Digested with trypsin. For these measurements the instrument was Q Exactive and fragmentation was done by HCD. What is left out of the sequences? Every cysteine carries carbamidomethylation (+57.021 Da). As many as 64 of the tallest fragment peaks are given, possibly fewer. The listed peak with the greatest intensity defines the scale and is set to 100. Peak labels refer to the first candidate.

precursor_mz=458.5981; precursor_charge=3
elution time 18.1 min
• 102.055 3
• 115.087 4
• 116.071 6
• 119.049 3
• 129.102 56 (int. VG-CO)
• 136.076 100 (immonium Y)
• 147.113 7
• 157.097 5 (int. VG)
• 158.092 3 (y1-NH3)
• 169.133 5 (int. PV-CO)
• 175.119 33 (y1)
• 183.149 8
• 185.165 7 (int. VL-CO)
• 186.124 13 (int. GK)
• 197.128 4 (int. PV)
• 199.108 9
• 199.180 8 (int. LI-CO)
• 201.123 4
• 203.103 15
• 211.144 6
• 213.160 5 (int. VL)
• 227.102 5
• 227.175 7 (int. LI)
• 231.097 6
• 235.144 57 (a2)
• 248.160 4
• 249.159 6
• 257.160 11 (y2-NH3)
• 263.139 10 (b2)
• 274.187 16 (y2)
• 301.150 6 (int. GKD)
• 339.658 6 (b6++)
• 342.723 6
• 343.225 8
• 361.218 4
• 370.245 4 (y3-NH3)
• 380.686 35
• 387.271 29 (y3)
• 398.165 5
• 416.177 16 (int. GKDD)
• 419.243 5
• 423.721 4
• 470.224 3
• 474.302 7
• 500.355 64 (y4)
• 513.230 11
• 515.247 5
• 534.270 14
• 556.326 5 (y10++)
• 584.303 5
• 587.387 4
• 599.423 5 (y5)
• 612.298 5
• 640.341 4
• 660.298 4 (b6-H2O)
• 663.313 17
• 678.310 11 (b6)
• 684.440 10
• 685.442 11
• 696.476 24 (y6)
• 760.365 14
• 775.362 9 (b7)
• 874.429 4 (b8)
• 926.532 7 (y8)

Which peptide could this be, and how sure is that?
YVGKDDPVLIVR
Certainty: 0.99

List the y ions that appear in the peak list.
y1, y2, y3, y4, y5, y6, y8 and y10.

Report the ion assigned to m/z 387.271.
At m/z 387.271: y3, corresponding to the last 3 residues (IVR), charge 1+.